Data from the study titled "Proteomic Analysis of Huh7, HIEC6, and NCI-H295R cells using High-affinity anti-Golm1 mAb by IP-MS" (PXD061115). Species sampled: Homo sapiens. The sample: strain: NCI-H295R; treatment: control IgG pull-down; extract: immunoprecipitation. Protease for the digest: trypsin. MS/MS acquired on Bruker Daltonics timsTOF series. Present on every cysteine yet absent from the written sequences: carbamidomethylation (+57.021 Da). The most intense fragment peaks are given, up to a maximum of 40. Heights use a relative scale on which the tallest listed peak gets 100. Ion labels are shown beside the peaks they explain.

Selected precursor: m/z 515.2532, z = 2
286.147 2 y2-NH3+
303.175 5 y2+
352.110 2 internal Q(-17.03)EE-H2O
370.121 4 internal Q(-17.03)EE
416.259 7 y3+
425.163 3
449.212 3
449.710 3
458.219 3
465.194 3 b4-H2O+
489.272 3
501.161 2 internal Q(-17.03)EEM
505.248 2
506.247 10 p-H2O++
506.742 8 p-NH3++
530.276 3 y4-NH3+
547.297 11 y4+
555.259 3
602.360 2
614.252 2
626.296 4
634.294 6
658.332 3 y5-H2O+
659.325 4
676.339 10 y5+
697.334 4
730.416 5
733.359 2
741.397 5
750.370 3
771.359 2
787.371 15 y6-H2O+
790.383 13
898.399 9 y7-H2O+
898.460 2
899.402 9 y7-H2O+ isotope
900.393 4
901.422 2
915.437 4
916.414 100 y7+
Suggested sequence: LQ(-17.03)EEMLQR
Certainty: 75%
Observed mass: 1028.492 Da